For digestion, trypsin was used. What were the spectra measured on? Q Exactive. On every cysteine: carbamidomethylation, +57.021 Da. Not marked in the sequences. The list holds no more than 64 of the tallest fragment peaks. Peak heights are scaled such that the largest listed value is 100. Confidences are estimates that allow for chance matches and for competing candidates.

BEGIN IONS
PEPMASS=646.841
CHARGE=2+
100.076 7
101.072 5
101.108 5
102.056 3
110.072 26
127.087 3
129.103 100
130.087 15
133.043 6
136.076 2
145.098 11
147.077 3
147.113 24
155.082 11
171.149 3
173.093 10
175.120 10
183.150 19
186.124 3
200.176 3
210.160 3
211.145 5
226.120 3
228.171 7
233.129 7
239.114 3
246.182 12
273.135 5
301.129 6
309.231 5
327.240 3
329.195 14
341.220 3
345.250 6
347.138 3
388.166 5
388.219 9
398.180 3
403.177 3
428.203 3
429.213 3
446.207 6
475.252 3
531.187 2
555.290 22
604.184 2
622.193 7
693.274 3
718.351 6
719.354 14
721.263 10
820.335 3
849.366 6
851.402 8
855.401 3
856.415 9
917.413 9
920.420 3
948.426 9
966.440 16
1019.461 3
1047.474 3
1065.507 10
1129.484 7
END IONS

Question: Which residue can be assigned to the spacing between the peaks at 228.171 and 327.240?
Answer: Gap 99.069: valine (V), residue mass 99.068.

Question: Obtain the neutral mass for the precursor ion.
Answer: A neutral mass of 1291.667 Da follows from (m/z − 1.00728) × 2.

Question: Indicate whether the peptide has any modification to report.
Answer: Yes: deamidation on N4.

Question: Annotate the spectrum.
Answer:
101.108: a1
129.103: y1-18
130.087: y1-17
133.043: imm. C(cam)
147.113: y1
200.176: a2
210.160: b2-18
211.145: b2-17
228.171: b2
246.182: y2
309.231: b3-18
327.240: b3
345.250: y3
347.138: internal SCV
446.207: internal SCVV
849.366: b7
948.426: b8
966.440: y8
1065.507: y9

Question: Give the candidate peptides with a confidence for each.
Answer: {"KVVN[Deamidated]CSCVVVK": "high"}

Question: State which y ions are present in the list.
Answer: y1, y2, y3, y8 and y9.